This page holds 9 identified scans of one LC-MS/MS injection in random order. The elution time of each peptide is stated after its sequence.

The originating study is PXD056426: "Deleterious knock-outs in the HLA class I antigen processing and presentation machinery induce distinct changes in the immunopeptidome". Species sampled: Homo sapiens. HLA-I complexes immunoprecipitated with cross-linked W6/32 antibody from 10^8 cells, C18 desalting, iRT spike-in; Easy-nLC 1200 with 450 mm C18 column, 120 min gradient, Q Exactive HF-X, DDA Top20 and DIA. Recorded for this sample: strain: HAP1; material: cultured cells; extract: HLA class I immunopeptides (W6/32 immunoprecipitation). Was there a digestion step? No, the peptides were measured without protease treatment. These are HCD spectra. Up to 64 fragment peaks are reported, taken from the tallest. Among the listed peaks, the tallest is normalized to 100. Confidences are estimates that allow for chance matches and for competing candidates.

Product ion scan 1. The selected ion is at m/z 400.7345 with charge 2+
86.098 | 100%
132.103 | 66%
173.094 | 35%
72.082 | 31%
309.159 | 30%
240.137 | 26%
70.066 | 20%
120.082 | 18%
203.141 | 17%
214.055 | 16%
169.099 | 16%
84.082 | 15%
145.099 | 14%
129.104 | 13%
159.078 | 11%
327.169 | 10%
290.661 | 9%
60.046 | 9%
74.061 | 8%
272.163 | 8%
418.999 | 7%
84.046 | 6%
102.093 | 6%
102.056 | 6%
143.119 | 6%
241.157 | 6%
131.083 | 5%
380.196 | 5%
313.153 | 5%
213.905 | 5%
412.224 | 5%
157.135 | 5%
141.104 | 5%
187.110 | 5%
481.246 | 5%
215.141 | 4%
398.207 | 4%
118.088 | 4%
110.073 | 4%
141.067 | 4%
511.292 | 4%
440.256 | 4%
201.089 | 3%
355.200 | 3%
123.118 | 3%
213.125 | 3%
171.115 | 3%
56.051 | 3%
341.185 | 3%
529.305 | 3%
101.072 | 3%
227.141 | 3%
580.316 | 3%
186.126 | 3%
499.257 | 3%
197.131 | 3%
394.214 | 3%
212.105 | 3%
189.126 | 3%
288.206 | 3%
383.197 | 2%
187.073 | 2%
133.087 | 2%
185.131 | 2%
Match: TAVPAASAL - near certain, 99%
Identified fragments:
86.098 | 100% = L/I immonium
132.103 | 66% = y1
173.094 | 35% = b2
72.082 | 31% = V immonium
309.159 | 30% = ?
240.137 | 26% = internal-PAA
70.066 | 20% = P immonium
120.082 | 18% = ?
203.141 | 17% = y2
214.055 | 16% = ?
169.099 | 16% = internal-PA
84.082 | 15% = ?
145.099 | 14% = a2
129.104 | 13% = ?
159.078 | 11% = internal-AS
327.169 | 10% = internal-PAAS
290.661 | 9% = ?
60.046 | 9% = S immonium
74.061 | 8% = a1
272.163 | 8% = b3
418.999 | 7% = ?
84.046 | 6% = ?
102.093 | 6% = ?
102.056 | 6% = ?
143.119 | 6% = internal-AV-CO
241.157 | 6% = ?
131.083 | 5% = internal-AS-CO
380.196 | 5% = ?
313.153 | 5% = ?
213.905 | 5% = ?
412.224 | 5% = ?
157.135 | 5% = ?
141.104 | 5% = internal-PA-CO
187.110 | 5% = ?
481.246 | 5% = ?
215.141 | 4% = ?
398.207 | 4% = internal-PAASA
118.088 | 4% = ?
110.073 | 4% = ?
141.067 | 4% = internal-AS-H2O
511.292 | 4% = b6
440.256 | 4% = b5
201.089 | 3% = ?
355.200 | 3% = ?
123.118 | 3% = ?
213.125 | 3% = ?
171.115 | 3% = internal-AV
56.051 | 3% = ?
341.185 | 3% = ?
529.305 | 3% = y6
101.072 | 3% = ?
227.141 | 3% = ?
580.316 | 3% = b7-H2O
186.126 | 3% = ?
499.257 | 3% = ?
197.131 | 3% = internal-VP
394.214 | 3% = ?
212.105 | 3% = ?
189.126 | 3% = ?
288.206 | 3% = ?
383.197 | 2% = ?
187.073 | 2% = ?
133.087 | 2% = ?
185.131 | 2% = y2-H2O
Eluted at 67.8 min

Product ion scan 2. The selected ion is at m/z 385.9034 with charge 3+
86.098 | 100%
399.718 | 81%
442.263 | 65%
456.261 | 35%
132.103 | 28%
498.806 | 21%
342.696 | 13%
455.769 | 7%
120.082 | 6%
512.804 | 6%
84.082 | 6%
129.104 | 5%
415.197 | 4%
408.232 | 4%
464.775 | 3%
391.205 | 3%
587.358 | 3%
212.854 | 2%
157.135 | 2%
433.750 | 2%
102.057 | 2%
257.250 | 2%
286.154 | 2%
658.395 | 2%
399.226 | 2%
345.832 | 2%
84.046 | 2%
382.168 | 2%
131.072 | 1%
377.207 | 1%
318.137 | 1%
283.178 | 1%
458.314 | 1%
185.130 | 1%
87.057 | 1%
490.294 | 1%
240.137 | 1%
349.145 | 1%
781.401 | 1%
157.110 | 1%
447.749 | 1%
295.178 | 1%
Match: REEIRNIIL - near certain, 98%
Identified fragments:
86.098 | 100% = L/I immonium
399.718 | 81% = b6++
442.263 | 65% = ?
456.261 | 35% = b7++
132.103 | 28% = y1
498.806 | 21% = ?
342.696 | 13% = b5++
455.769 | 7% = ?
120.082 | 6% = ?
512.804 | 6% = b8++
84.082 | 6% = ?
129.104 | 5% = ?
415.197 | 4% = b3
408.232 | 4% = ?
464.775 | 3% = ?
391.205 | 3% = b6-NH3++
587.358 | 3% = ?
212.854 | 2% = ?
157.135 | 2% = ?
433.750 | 2% = ?
102.057 | 2% = E immonium
257.250 | 2% = ?
286.154 | 2% = b2
658.395 | 2% = ?
399.226 | 2% = ?
345.832 | 2% = ?
84.046 | 2% = E-H2O immonium
382.168 | 2% = ?
131.072 | 1% = ?
377.207 | 1% = ?
318.137 | 1% = ?
283.178 | 1% = ?
458.314 | 1% = ?
185.130 | 1% = ?
87.057 | 1% = N immonium
490.294 | 1% = ?
240.137 | 1% = ?
349.145 | 1% = ?
781.401 | 1% = b6-NH3
157.110 | 1% = ?
447.749 | 1% = b7-NH3++
295.178 | 1% = ?
Eluted at 67.3 min

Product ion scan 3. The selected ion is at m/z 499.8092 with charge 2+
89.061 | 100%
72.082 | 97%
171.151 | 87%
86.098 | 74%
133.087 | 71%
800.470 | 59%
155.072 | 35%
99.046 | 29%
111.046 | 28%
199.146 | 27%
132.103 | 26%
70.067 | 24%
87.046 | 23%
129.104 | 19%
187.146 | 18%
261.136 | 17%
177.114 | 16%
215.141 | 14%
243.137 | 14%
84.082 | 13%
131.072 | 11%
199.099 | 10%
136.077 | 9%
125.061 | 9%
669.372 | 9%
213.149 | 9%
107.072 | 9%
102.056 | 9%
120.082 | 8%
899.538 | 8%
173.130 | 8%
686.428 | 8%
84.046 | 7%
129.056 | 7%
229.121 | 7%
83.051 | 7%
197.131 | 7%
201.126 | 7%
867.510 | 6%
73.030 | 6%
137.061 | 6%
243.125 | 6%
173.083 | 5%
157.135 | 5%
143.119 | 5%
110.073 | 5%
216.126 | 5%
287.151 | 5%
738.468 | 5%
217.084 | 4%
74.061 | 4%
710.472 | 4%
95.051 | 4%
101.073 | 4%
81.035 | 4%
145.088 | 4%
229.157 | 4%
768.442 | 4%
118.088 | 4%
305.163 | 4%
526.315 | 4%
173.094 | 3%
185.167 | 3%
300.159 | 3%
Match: VVNGRVLEL - near certain, 99%
Identified fragments:
89.061 | 100% = ?
72.082 | 97% = V immonium
171.151 | 87% = a2
86.098 | 74% = L/I immonium
133.087 | 71% = ?
800.470 | 59% = y7
155.072 | 35% = ?
99.046 | 29% = ?
111.046 | 28% = ?
199.146 | 27% = b2
132.103 | 26% = y1
70.067 | 24% = ?
87.046 | 23% = ?
129.104 | 19% = ?
187.146 | 18% = ?
261.136 | 17% = ?
177.114 | 16% = ?
215.141 | 14% = ?
243.137 | 14% = y2-H2O
84.082 | 13% = ?
131.072 | 11% = ?
199.099 | 10% = ?
136.077 | 9% = ?
125.061 | 9% = ?
669.372 | 9% = ?
213.149 | 9% = ?
107.072 | 9% = ?
102.056 | 9% = E immonium
120.082 | 8% = ?
899.538 | 8% = y8
173.130 | 8% = ?
686.428 | 8% = y6
84.046 | 7% = E-H2O immonium
129.056 | 7% = ?
229.121 | 7% = ?
83.051 | 7% = ?
197.131 | 7% = ?
201.126 | 7% = ?
867.510 | 6% = b8
73.030 | 6% = ?
137.061 | 6% = ?
243.125 | 6% = ?
173.083 | 5% = ?
157.135 | 5% = ?
143.119 | 5% = ?
110.073 | 5% = ?
216.126 | 5% = ?
287.151 | 5% = ?
738.468 | 5% = b7
217.084 | 4% = ?
74.061 | 4% = ?
710.472 | 4% = a7
95.051 | 4% = ?
101.073 | 4% = ?
81.035 | 4% = ?
145.088 | 4% = ?
229.157 | 4% = ?
768.442 | 4% = ?
118.088 | 4% = ?
305.163 | 4% = ?
526.315 | 4% = b5
173.094 | 3% = ?
185.167 | 3% = ?
300.159 | 3% = ?
Eluted at 71.3 min

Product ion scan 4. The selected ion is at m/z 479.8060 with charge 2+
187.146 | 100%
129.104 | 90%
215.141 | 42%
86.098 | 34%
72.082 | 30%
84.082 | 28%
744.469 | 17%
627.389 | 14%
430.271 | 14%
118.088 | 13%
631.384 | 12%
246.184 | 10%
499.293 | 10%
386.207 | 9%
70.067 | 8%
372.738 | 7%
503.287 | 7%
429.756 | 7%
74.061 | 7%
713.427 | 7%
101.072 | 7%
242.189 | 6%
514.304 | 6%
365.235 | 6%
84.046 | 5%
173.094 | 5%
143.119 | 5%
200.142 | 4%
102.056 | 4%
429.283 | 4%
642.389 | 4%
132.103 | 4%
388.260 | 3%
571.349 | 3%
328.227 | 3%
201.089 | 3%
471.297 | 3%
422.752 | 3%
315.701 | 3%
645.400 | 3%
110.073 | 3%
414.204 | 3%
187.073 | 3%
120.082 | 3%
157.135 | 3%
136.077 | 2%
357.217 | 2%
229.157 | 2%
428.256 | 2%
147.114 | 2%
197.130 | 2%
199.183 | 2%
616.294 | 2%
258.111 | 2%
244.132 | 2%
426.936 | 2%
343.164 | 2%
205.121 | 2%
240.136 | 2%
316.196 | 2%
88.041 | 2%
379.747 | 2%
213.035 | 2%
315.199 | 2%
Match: TLLKDAAKV - near certain, 99%
Identified fragments:
187.146 | 100% = a2
129.104 | 90% = ?
215.141 | 42% = b2
86.098 | 34% = L/I immonium
72.082 | 30% = V immonium
84.082 | 28% = K-NH3 immonium
744.469 | 17% = y7
627.389 | 14% = ?
430.271 | 14% = ?
118.088 | 13% = y1
631.384 | 12% = y6
246.184 | 10% = y2
499.293 | 10% = ?
386.207 | 9% = internal-KDAA
70.067 | 8% = ?
372.738 | 7% = y7++
503.287 | 7% = y5
429.756 | 7% = ?
74.061 | 7% = a1
713.427 | 7% = b7
101.072 | 7% = ?
242.189 | 6% = internal-LK
514.304 | 6% = ?
365.235 | 6% = ?
84.046 | 5% = ?
173.094 | 5% = ?
143.119 | 5% = ?
200.142 | 4% = internal-AK
102.056 | 4% = ?
429.283 | 4% = y8++
642.389 | 4% = b6
132.103 | 4% = ?
388.260 | 3% = y4
571.349 | 3% = b5
328.227 | 3% = b3
201.089 | 3% = ?
471.297 | 3% = precursor-NH3++
422.752 | 3% = ?
315.701 | 3% = ?
645.400 | 3% = ?
110.073 | 3% = ?
414.204 | 3% = ?
187.073 | 3% = internal-DA
120.082 | 3% = ?
157.135 | 3% = ?
136.077 | 2% = ?
357.217 | 2% = b7++
229.157 | 2% = y2-NH3
428.256 | 2% = internal-LKDA
147.114 | 2% = ?
197.130 | 2% = b2-H2O
199.183 | 2% = ?
616.294 | 2% = ?
258.111 | 2% = internal-DAA
244.132 | 2% = internal-KD
426.936 | 2% = ?
343.164 | 2% = ?
205.121 | 2% = ?
240.136 | 2% = ?
316.196 | 2% = y6++
88.041 | 2% = D immonium
379.747 | 2% = ?
213.035 | 2% = ?
315.199 | 2% = ?
Eluted at 45.1 min

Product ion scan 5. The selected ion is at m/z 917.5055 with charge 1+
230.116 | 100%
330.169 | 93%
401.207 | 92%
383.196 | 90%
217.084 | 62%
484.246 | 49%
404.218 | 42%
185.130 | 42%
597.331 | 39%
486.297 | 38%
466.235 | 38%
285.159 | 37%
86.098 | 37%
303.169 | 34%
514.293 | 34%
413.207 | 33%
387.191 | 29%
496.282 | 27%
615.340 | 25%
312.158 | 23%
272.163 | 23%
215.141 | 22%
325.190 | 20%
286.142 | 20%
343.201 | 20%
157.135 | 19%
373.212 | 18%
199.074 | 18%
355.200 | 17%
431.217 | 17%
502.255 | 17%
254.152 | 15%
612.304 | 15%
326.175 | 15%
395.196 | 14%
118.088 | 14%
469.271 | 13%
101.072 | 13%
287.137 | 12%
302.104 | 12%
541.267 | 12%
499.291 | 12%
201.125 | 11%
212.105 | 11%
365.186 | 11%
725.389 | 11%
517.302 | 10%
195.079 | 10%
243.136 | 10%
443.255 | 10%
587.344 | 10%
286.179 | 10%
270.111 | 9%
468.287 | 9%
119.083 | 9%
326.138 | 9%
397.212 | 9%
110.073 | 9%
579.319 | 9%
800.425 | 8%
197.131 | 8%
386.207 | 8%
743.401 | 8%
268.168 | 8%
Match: ALSELTQGV - near certain, 99%
Identified fragments:
230.116 | 100% = ?
330.169 | 93% = internal-LSE
401.207 | 92% = b4
383.196 | 90% = b4-H2O
217.084 | 62% = ?
484.246 | 49% = ?
404.218 | 42% = y4
185.130 | 42% = b2
597.331 | 39% = b6-H2O
486.297 | 38% = a5
466.235 | 38% = ?
285.159 | 37% = y3-H2O
86.098 | 37% = L/I immonium
303.169 | 34% = y3
514.293 | 34% = b5
413.207 | 33% = ?
387.191 | 29% = y4-NH3
496.282 | 27% = b5-H2O
615.340 | 25% = b6
312.158 | 23% = internal-LSE-H2O
272.163 | 23% = b3
215.141 | 22% = ?
325.190 | 20% = internal-LTQ-H2O
286.142 | 20% = ?
343.201 | 20% = internal-LTQ
157.135 | 19% = a2
373.212 | 18% = a4
199.074 | 18% = ?
355.200 | 17% = ?
431.217 | 17% = internal-SELT
502.255 | 17% = ?
254.152 | 15% = ?
612.304 | 15% = ?
326.175 | 15% = ?
395.196 | 14% = ?
118.088 | 14% = y1
469.271 | 13% = ?
101.072 | 13% = Q immonium
287.137 | 12% = internal-TQG
302.104 | 12% = ?
541.267 | 12% = ?
499.291 | 12% = y5-H2O
201.125 | 11% = ?
212.105 | 11% = ?
365.186 | 11% = ?
725.389 | 11% = b7-H2O
517.302 | 10% = y5
195.079 | 10% = ?
243.136 | 10% = ?
443.255 | 10% = internal-LSEL
587.344 | 10% = a6
286.179 | 10% = ?
270.111 | 9% = ?
468.287 | 9% = ?
119.083 | 9% = ?
326.138 | 9% = ?
397.212 | 9% = ?
110.073 | 9% = ?
579.319 | 9% = ?
800.425 | 8% = b8
197.131 | 8% = ?
386.207 | 8% = y4-H2O
743.401 | 8% = b7
268.168 | 8% = ?
Eluted at 73.8 min

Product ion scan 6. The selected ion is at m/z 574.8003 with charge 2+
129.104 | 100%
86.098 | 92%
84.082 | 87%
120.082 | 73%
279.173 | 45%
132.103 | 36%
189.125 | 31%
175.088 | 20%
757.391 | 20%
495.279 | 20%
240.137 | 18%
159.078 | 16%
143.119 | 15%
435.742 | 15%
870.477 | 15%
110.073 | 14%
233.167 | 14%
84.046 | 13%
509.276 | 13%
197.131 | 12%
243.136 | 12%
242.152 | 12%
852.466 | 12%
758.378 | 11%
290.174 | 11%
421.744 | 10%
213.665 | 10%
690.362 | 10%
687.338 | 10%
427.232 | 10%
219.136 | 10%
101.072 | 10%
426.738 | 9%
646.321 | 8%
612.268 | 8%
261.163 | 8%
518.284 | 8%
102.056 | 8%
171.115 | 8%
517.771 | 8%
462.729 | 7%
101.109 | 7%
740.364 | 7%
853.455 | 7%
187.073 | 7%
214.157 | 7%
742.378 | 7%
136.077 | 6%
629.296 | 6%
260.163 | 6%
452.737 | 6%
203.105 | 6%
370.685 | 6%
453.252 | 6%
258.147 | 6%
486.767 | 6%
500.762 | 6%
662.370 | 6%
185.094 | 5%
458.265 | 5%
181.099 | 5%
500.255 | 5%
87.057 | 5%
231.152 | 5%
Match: KESNDLATTGL - near certain, 99%
Identified fragments:
129.104 | 100% = ?
86.098 | 92% = L/I immonium
84.082 | 87% = K-NH3 immonium
120.082 | 73% = ?
279.173 | 45% = ?
132.103 | 36% = y1
189.125 | 31% = y2
175.088 | 20% = ?
757.391 | 20% = ?
495.279 | 20% = ?
240.137 | 18% = b2-H2O
159.078 | 16% = ?
143.119 | 15% = ?
435.742 | 15% = ?
870.477 | 15% = ?
110.073 | 14% = ?
233.167 | 14% = ?
84.046 | 13% = E-H2O immonium
509.276 | 13% = ?
197.131 | 12% = ?
243.136 | 12% = ?
242.152 | 12% = ?
852.466 | 12% = ?
758.378 | 11% = b7
290.174 | 11% = y3
421.744 | 10% = ?
213.665 | 10% = ?
690.362 | 10% = ?
687.338 | 10% = b6
427.232 | 10% = ?
219.136 | 10% = ?
101.072 | 10% = ?
426.738 | 9% = ?
646.321 | 8% = ?
612.268 | 8% = ?
261.163 | 8% = ?
518.284 | 8% = ?
102.056 | 8% = E immonium
171.115 | 8% = y2-H2O
517.771 | 8% = ?
462.729 | 7% = ?
101.109 | 7% = a1
740.364 | 7% = b7-H2O
853.455 | 7% = ?
187.073 | 7% = ?
214.157 | 7% = ?
742.378 | 7% = ?
136.077 | 6% = ?
629.296 | 6% = ?
260.163 | 6% = ?
452.737 | 6% = ?
203.105 | 6% = ?
370.685 | 6% = b7-H2O++
453.252 | 6% = ?
258.147 | 6% = b2
486.767 | 6% = ?
500.762 | 6% = ?
662.370 | 6% = ?
185.094 | 5% = ?
458.265 | 5% = ?
181.099 | 5% = ?
500.255 | 5% = ?
87.057 | 5% = N immonium
231.152 | 5% = ?
Eluted at 52.5 min

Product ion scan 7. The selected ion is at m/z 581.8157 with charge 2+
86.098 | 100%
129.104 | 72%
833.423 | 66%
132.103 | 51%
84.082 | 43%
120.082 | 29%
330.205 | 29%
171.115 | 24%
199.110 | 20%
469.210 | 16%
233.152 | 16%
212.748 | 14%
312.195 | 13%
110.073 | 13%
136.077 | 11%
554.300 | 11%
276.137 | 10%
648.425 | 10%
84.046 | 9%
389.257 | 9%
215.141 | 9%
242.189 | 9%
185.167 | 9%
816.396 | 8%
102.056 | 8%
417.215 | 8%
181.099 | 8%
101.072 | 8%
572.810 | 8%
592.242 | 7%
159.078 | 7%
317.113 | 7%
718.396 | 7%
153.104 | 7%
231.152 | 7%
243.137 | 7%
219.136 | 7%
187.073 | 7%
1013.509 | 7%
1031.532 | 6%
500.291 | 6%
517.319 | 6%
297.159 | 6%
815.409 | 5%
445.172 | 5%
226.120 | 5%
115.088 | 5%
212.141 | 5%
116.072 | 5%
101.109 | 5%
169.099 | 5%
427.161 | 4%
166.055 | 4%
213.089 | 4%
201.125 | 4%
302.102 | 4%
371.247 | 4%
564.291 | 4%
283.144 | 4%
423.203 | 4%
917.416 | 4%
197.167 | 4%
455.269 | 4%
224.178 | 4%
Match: KLFQSNDPTL - near certain, 99%
Identified fragments:
86.098 | 100% = L/I immonium
129.104 | 72% = ?
833.423 | 66% = b7
132.103 | 51% = y1
84.082 | 43% = K-NH3 immonium
120.082 | 29% = F immonium
330.205 | 29% = y3
171.115 | 24% = internal-PT-CO
199.110 | 20% = internal-PT
469.210 | 16% = ?
233.152 | 16% = y2
212.748 | 14% = ?
312.195 | 13% = y3-H2O
110.073 | 13% = ?
136.077 | 11% = ?
554.300 | 11% = ?
276.137 | 10% = internal-FQ
648.425 | 10% = ?
84.046 | 9% = Q-NH3 immonium
389.257 | 9% = b3
215.141 | 9% = y2-H2O
242.189 | 9% = b2
185.167 | 9% = ?
816.396 | 8% = b7-NH3
102.056 | 8% = ?
417.215 | 8% = b7++
181.099 | 8% = internal-PT-H2O
101.072 | 8% = Q immonium
572.810 | 8% = precursor-H2O++
592.242 | 7% = ?
159.078 | 7% = ?
317.113 | 7% = internal-SND
718.396 | 7% = b6
153.104 | 7% = ?
231.152 | 7% = ?
243.137 | 7% = ?
219.136 | 7% = ?
187.073 | 7% = ?
1013.509 | 7% = b9-H2O
1031.532 | 6% = b9
500.291 | 6% = b4-NH3
517.319 | 6% = b4
297.159 | 6% = ?
815.409 | 5% = b7-H2O
445.172 | 5% = internal-QSND
226.120 | 5% = ?
115.088 | 5% = ?
212.141 | 5% = ?
116.072 | 5% = ?
101.109 | 5% = a1
169.099 | 5% = ?
427.161 | 4% = ?
166.055 | 4% = ?
213.089 | 4% = internal-DP
201.125 | 4% = ?
302.102 | 4% = ?
371.247 | 4% = b3-H2O
564.291 | 4% = ?
283.144 | 4% = ?
423.203 | 4% = ?
917.416 | 4% = ?
197.167 | 4% = ?
455.269 | 4% = ?
224.178 | 4% = b2-H2O
Eluted at 66.6 min

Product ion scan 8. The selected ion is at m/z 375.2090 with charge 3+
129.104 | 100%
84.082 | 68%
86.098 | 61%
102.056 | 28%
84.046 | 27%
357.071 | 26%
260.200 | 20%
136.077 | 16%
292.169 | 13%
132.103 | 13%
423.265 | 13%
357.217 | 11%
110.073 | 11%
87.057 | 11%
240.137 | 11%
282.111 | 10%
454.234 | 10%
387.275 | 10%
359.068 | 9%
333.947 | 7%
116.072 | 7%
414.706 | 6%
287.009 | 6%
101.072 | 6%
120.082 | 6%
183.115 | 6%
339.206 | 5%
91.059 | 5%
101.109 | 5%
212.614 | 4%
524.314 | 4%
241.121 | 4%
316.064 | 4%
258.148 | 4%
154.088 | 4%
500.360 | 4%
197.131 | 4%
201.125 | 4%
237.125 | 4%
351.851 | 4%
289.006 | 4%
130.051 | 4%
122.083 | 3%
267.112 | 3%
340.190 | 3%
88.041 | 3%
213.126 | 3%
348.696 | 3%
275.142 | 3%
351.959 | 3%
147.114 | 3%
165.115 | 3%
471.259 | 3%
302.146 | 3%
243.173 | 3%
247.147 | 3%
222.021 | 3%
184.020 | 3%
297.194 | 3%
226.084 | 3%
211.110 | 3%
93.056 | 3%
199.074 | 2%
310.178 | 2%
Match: KEVNETYKL - near certain, 99%
Identified fragments:
129.104 | 100% = ?
84.082 | 68% = K-NH3 immonium
86.098 | 61% = L/I immonium
102.056 | 28% = E immonium
84.046 | 27% = E-H2O immonium
357.071 | 26% = ?
260.200 | 20% = y2
136.077 | 16% = Y immonium
292.169 | 13% = ?
132.103 | 13% = y1
423.265 | 13% = y3
357.217 | 11% = b3
110.073 | 11% = ?
87.057 | 11% = N immonium
240.137 | 11% = b2-H2O
282.111 | 10% = ?
454.234 | 10% = b4-NH3
387.275 | 10% = ?
359.068 | 9% = ?
333.947 | 7% = ?
116.072 | 7% = ?
414.706 | 6% = ?
287.009 | 6% = ?
101.072 | 6% = ?
120.082 | 6% = ?
183.115 | 6% = ?
339.206 | 5% = b3-H2O
91.059 | 5% = ?
101.109 | 5% = a1
212.614 | 4% = ?
524.314 | 4% = y4
241.121 | 4% = b2-NH3
316.064 | 4% = ?
258.148 | 4% = b2
154.088 | 4% = ?
500.360 | 4% = ?
197.131 | 4% = ?
201.125 | 4% = ?
237.125 | 4% = ?
351.851 | 4% = ?
289.006 | 4% = ?
130.051 | 4% = ?
122.083 | 3% = ?
267.112 | 3% = ?
340.190 | 3% = b3-NH3
88.041 | 3% = ?
213.126 | 3% = ?
348.696 | 3% = ?
275.142 | 3% = ?
351.959 | 3% = ?
147.114 | 3% = ?
165.115 | 3% = ?
471.259 | 3% = b4
302.146 | 3% = ?
243.173 | 3% = y2-NH3
247.147 | 3% = ?
222.021 | 3% = ?
184.020 | 3% = ?
297.194 | 3% = ?
226.084 | 3% = ?
211.110 | 3% = ?
93.056 | 3% = ?
199.074 | 2% = ?
310.178 | 2% = ?
Eluted at 38.3 min

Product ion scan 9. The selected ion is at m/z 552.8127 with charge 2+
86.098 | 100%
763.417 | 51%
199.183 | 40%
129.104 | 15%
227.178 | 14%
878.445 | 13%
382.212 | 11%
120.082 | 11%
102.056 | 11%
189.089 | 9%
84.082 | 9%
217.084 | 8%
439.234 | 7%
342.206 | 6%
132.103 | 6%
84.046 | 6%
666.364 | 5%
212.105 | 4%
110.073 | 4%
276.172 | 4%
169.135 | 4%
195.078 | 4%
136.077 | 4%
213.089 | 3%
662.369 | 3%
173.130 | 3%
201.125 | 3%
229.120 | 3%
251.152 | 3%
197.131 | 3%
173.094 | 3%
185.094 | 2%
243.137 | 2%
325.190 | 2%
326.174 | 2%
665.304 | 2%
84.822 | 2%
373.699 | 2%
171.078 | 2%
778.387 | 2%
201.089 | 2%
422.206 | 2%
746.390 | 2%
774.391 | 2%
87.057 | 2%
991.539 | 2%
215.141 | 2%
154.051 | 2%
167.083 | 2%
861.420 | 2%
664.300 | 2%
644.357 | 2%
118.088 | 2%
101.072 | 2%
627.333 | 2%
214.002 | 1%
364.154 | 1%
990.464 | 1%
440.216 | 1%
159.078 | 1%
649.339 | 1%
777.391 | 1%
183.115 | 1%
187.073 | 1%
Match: LLDPNIYRT - near certain, 99%
Identified fragments:
86.098 | 100% = L/I immonium
763.417 | 51% = y6
199.183 | 40% = a2
129.104 | 15% = ?
227.178 | 14% = b2
878.445 | 13% = y7
382.212 | 11% = y6++
120.082 | 11% = ?
102.056 | 11% = y1-H2O
189.089 | 9% = ?
84.082 | 9% = ?
217.084 | 8% = ?
439.234 | 7% = y3
342.206 | 6% = b3
132.103 | 6% = ?
84.046 | 6% = ?
666.364 | 5% = ?
212.105 | 4% = internal-PN
110.073 | 4% = ?
276.172 | 4% = y2
169.135 | 4% = ?
195.078 | 4% = ?
136.077 | 4% = Y immonium
213.089 | 3% = internal-DP
662.369 | 3% = ?
173.130 | 3% = ?
201.125 | 3% = internal-LD-CO
229.120 | 3% = internal-LD
251.152 | 3% = ?
197.131 | 3% = ?
173.094 | 3% = ?
185.094 | 2% = internal-DP-CO
243.137 | 2% = ?
325.190 | 2% = internal-PNI
326.174 | 2% = internal-LDP
665.304 | 2% = ?
84.822 | 2% = ?
373.699 | 2% = y6-NH3++
171.078 | 2% = ?
778.387 | 2% = ?
201.089 | 2% = ?
422.206 | 2% = y3-NH3
746.390 | 2% = y6-NH3
774.391 | 2% = ?
87.057 | 2% = N immonium
991.539 | 2% = y8
215.141 | 2% = ?
154.051 | 2% = ?
167.083 | 2% = ?
861.420 | 2% = y7-NH3
664.300 | 2% = ?
644.357 | 2% = internal-PNIYR
118.088 | 2% = ?
101.072 | 2% = ?
627.333 | 2% = ?
214.002 | 1% = ?
364.154 | 1% = ?
990.464 | 1% = ?
440.216 | 1% = internal-LDPN
159.078 | 1% = ?
649.339 | 1% = ?
777.391 | 1% = ?
183.115 | 1% = ?
187.073 | 1% = ?
Eluted at 69.2 min